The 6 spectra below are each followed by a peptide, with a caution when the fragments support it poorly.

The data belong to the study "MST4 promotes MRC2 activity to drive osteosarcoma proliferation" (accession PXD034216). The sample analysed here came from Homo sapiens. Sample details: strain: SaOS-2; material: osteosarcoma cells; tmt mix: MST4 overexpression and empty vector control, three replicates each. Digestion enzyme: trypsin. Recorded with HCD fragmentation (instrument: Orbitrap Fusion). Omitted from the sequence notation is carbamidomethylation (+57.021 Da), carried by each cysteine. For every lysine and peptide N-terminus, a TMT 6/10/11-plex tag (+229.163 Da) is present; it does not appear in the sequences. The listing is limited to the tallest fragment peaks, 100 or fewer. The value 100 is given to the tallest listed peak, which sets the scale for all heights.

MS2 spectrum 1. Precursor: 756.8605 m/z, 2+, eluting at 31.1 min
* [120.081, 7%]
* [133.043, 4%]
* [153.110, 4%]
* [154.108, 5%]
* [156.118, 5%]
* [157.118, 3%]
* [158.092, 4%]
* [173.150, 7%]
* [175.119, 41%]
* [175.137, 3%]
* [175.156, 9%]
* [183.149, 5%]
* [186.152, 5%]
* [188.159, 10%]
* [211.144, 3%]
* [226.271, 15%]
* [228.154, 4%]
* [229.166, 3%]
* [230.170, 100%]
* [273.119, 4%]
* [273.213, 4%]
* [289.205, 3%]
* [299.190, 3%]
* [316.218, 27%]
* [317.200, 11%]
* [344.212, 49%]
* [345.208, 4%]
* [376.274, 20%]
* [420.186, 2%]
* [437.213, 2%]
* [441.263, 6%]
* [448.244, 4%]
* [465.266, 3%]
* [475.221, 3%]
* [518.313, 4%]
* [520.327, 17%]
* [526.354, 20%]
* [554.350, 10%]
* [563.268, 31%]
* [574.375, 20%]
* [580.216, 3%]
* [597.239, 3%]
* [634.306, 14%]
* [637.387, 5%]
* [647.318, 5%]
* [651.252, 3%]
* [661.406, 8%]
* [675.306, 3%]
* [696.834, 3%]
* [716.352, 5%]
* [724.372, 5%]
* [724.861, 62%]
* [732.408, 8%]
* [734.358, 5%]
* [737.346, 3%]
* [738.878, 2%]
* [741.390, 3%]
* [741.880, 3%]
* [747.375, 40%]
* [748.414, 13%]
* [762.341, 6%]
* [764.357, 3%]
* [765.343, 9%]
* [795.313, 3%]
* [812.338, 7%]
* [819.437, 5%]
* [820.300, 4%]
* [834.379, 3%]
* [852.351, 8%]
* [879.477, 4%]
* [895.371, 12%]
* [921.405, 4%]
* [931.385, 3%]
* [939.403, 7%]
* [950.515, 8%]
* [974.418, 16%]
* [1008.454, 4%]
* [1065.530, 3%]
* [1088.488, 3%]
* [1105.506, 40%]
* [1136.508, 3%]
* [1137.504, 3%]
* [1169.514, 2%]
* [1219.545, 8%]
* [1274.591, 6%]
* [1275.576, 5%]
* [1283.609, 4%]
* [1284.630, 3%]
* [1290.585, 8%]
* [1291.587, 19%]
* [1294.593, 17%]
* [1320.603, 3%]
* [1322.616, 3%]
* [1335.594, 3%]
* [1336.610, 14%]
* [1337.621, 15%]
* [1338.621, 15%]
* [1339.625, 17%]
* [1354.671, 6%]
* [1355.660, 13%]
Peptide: NPIM[+15.9949]SQCFDR - 99%
Modifications: oxidation on M4; Theoretical neutral mass: 1511.7064 Da; Explained intensity: 45%; Source protein: Unconventional myosin-Ic (MYO1C, O00159); Stretches of unproven order: S5-Q6, F8-D9
Peak annotations:
m/z 120.081: immonium F
m/z 133.043: immonium C(cam)
m/z 158.092: y1-17
m/z 175.119: y1
m/z 230.170: tag ion
m/z 273.119: y2-17
m/z 316.218: a1
m/z 344.212: b1
m/z 420.186: y3-17
m/z 437.213: y3
m/z 441.263: b2
m/z 526.354: a3
m/z 554.350: b3
m/z 580.216: y4-17
m/z 597.239: y4
m/z 637.387: b4-64
m/z 724.861: precursor-64^2
m/z 795.313: y6-17
m/z 812.338: y6
m/z 895.371: y7-64
m/z 1008.454: y8-64
m/z 1105.506: y9-64
m/z 1169.514: y9
m/z 1320.603: b9-18
m/z 1338.621: b9
m/z 1339.625: b9+i

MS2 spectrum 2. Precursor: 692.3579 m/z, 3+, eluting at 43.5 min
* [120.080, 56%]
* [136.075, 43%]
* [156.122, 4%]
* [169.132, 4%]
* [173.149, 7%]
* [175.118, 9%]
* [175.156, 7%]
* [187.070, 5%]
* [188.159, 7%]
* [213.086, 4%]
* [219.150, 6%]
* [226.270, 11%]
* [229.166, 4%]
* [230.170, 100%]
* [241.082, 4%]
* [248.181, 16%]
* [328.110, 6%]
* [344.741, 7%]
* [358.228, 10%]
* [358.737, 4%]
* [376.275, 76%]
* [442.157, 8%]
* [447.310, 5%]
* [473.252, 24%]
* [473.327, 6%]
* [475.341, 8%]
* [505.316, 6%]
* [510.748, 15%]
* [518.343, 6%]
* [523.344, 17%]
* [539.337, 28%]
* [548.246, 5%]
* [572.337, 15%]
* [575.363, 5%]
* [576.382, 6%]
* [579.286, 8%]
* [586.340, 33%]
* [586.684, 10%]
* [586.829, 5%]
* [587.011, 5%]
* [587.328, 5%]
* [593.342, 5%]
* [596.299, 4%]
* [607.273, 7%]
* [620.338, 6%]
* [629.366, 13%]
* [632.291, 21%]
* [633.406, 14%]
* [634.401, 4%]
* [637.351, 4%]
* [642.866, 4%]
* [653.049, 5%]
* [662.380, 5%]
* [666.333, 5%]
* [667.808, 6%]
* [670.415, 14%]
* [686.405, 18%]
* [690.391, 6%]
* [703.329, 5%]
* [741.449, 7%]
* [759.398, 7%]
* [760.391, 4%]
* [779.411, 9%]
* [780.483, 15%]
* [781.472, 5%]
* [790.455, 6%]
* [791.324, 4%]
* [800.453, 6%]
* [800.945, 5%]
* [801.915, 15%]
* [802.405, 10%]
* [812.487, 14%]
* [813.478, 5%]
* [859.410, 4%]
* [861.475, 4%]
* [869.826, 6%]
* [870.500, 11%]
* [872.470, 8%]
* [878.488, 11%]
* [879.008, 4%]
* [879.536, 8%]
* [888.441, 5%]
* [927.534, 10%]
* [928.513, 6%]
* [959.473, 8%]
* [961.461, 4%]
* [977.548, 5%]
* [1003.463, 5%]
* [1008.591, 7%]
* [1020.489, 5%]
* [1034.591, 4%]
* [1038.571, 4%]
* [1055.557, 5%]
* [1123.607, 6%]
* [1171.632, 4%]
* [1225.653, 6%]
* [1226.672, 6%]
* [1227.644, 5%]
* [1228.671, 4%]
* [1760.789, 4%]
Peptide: QDFREDQDAAFFK - 99%
Modifications: only the fixed ones; Theoretical neutral mass: 2074.0525 Da; Explained intensity: 40%; Source protein: Interferon regulatory factor 9 (IRF9, Q00978); Stretches of unproven order: F3-D6, Q7-D8
Peak annotations:
m/z 120.080: immonium F
m/z 230.170: tag ion
m/z 358.228: b1
m/z 376.275: y1
m/z 473.252: b2
m/z 510.748: b6^2
m/z 523.344: y2
m/z 548.246: int DFRE
m/z 632.291: b8^2
m/z 667.808: b9^2
m/z 670.415: y3
m/z 703.329: b10^2
m/z 741.449: y4
m/z 759.398: b4-17
m/z 801.915: y11^2
m/z 812.487: y5
m/z 859.410: y12^2
m/z 888.441: b5-17
m/z 1003.463: b6-17
m/z 1020.489: b6
m/z 1055.557: y7

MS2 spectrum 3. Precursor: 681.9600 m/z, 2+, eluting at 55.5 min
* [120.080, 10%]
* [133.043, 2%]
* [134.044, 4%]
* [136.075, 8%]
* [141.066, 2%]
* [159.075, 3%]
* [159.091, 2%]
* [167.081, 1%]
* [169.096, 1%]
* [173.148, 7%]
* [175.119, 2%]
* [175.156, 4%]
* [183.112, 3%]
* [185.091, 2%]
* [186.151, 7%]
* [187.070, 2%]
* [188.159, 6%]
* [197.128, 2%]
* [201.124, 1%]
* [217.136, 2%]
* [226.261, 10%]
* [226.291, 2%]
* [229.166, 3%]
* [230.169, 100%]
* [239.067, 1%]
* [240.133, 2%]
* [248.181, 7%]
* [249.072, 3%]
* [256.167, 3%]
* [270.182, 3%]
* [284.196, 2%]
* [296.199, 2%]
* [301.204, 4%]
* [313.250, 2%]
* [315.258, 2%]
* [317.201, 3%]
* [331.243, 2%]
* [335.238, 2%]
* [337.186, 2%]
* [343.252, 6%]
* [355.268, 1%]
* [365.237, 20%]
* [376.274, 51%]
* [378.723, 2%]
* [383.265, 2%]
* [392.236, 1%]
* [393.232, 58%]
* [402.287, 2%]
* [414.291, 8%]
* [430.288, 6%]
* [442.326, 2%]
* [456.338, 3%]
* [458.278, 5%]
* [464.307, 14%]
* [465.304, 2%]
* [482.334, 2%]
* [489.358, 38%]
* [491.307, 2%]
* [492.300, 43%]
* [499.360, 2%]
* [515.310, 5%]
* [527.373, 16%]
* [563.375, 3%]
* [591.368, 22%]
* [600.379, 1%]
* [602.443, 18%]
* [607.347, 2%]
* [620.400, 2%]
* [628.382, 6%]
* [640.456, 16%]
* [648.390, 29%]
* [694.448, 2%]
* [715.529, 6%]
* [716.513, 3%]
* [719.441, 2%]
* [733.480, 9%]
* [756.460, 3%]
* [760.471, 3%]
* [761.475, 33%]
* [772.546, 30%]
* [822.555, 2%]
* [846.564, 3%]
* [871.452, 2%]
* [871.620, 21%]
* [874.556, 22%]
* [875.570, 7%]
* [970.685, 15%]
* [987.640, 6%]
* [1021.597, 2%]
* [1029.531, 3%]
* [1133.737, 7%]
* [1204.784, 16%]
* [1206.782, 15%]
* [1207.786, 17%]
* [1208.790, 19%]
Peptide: YVVGLIIK - 99%
Modifications: only the fixed ones; Theoretical neutral mass: 1361.9052 Da; Explained intensity: 65%; Source protein: Exportin-1 (XPO1, O14980); Stretches of unproven order: none
Peak annotations:
m/z 136.075: immonium Y
m/z 230.169: tag ion
m/z 256.167: int VVG
m/z 270.182: int VGL
m/z 284.196: int GLI
m/z 365.237: a1
m/z 376.274: y1
m/z 383.265: int VGLI
m/z 393.232: b1
m/z 464.307: a2
m/z 489.358: y2
m/z 492.300: b2
m/z 563.375: a3
m/z 591.368: b3
m/z 602.443: y3
m/z 620.400: a4
m/z 648.390: b4
m/z 715.529: y4
m/z 733.480: a5
m/z 761.475: b5
m/z 772.546: y5
m/z 846.564: a6
m/z 871.620: y6
m/z 874.556: b6
m/z 970.685: y7
m/z 987.640: b7

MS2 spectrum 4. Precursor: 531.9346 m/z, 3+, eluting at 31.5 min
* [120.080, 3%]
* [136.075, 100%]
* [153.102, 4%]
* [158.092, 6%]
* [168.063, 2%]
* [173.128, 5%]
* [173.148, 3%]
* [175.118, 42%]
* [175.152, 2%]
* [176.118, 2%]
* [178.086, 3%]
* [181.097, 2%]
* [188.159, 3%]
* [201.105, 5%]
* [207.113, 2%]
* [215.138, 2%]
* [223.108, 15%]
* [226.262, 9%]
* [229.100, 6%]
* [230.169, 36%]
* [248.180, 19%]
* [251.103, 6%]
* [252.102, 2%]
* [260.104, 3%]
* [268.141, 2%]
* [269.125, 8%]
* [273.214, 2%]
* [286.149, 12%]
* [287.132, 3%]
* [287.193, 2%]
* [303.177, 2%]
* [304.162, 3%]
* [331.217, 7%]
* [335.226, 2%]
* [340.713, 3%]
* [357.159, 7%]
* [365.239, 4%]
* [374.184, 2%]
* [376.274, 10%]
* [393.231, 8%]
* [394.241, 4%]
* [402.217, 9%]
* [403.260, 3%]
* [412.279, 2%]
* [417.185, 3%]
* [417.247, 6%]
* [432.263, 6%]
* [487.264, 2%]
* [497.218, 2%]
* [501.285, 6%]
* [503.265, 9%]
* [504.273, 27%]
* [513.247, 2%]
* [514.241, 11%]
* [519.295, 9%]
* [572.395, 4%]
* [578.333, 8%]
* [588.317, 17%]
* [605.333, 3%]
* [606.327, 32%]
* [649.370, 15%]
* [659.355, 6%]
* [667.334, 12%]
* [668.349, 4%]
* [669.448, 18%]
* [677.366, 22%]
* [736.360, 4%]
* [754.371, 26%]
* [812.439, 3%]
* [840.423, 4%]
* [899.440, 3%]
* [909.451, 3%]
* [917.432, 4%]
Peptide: TTSSAYSYSLER - 99%
Modifications: only the fixed ones; Theoretical neutral mass: 1592.7885 Da; Explained intensity: 67%; Source protein: Pyruvate dehydrogenase phosphatase regulatory subunit, mitochondrial (PDPR, Q8NCN5); Stretches of unproven order: none
Peak annotations:
m/z 136.075: immonium Y
m/z 158.092: y1-17
m/z 175.118: y1
m/z 223.108: int YS-28
m/z 230.169: tag ion
m/z 251.103: int YS
m/z 286.149: y2-18
m/z 287.132: y2-17
m/z 304.162: y2
m/z 331.217: b1
m/z 417.247: y3
m/z 432.263: b2
m/z 501.285: b3-18
m/z 504.273: y4
m/z 519.295: b3
m/z 578.333: a4
m/z 588.317: b4-18
m/z 606.327: b4
m/z 649.370: a5
m/z 659.355: b5-18
m/z 667.334: y5
m/z 677.366: b5
m/z 736.360: y6-18
m/z 754.371: y6
m/z 840.423: b6
m/z 909.451: b7-18
m/z 917.432: y7

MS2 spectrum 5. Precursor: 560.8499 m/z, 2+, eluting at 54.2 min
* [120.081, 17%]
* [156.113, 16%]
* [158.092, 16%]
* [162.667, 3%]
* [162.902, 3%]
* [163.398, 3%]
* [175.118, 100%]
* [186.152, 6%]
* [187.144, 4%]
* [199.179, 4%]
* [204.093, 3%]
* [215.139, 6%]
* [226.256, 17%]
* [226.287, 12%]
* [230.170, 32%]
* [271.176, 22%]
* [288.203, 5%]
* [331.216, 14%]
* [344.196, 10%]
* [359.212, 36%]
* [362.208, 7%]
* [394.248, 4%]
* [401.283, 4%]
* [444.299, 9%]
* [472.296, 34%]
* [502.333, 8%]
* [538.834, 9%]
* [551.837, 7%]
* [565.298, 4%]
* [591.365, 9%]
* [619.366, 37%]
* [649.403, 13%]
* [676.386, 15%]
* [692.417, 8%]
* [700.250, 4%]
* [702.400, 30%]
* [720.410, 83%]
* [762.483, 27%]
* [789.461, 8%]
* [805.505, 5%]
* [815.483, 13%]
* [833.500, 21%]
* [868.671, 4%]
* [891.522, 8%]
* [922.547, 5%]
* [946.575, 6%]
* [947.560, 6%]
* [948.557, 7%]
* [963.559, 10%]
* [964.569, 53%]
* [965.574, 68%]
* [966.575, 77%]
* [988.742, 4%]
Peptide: ELFTLLR - 45%; alternatively ELTFLLR - 25%; alternatively something else - 30%
The order of two neighbouring residues is in doubt.
Peak annotations (best match):
m/z 120.081: immonium F
m/z 158.092: y1-17
m/z 175.118: y1
m/z 187.144: int TL-28
m/z 215.139: int TL
m/z 230.170: tag ion
m/z 271.176: y2-17
m/z 288.203: y2
m/z 331.216: a1
m/z 344.196: int LFT-18
m/z 359.212: b1
m/z 362.208: int LFT
m/z 401.283: y3
m/z 444.299: a2
m/z 472.296: b2
m/z 502.333: y4
m/z 551.837: precursor-18^2
m/z 591.365: a3
m/z 619.366: b3
m/z 649.403: y5
m/z 692.417: a4
m/z 702.400: b4-18
m/z 720.410: b4
m/z 762.483: y6
m/z 805.505: a5
m/z 815.483: b5-18
m/z 833.500: b5
m/z 946.575: b6

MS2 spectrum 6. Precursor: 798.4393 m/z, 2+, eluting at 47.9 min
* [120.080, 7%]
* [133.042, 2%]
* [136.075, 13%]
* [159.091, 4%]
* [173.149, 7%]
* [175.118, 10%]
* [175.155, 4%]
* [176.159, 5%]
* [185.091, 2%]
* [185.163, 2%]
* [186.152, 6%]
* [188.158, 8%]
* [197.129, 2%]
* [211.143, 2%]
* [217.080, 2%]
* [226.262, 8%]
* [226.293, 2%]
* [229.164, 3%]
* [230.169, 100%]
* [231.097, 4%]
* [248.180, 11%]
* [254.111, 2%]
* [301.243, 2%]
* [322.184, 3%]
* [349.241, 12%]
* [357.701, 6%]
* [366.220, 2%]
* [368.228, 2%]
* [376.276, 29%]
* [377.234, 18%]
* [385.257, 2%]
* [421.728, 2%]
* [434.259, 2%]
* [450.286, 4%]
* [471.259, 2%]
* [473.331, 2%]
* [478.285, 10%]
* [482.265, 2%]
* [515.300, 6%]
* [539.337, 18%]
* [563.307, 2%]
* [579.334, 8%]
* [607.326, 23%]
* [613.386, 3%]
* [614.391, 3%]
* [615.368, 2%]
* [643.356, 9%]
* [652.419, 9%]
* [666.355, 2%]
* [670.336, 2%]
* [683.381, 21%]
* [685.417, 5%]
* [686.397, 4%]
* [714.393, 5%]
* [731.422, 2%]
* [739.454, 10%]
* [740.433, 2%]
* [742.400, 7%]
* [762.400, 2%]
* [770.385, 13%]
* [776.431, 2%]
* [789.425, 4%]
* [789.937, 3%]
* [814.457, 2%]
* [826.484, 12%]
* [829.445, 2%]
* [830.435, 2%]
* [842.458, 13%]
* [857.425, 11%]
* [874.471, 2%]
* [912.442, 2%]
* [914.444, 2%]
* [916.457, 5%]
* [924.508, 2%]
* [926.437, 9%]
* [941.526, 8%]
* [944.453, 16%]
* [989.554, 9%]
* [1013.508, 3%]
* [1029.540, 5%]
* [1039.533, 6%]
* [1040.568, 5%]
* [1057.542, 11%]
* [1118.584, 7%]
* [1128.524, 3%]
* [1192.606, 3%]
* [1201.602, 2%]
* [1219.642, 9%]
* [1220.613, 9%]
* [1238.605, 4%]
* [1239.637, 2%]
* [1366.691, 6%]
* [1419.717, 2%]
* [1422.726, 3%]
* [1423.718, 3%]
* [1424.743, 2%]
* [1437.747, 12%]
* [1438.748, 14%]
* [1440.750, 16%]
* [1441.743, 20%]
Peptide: FTEYSSLYK - 99%
Modifications: only the fixed ones; Theoretical neutral mass: 1594.8649 Da; Explained intensity: 56%; Stretches of unproven order: none
Peak annotations:
m/z 120.080: immonium F
m/z 136.075: immonium Y
m/z 230.169: tag ion
m/z 349.241: a1
m/z 376.276: y1
m/z 377.234: b1
m/z 450.286: a2
m/z 478.285: b2
m/z 539.337: y2
m/z 579.334: a3
m/z 607.326: b3
m/z 652.419: y3
m/z 739.454: y4
m/z 742.400: a4
m/z 770.385: b4
m/z 789.425: precursor-18^2
m/z 789.937: precursor-17^2
m/z 826.484: y5
m/z 857.425: b5
m/z 916.457: a6
m/z 926.437: b6-18
m/z 944.453: b6
m/z 989.554: y6
m/z 1029.540: a7
m/z 1039.533: b7-18
m/z 1057.542: b7
m/z 1118.584: y7
m/z 1192.606: a8
m/z 1219.642: y8
m/z 1220.613: b8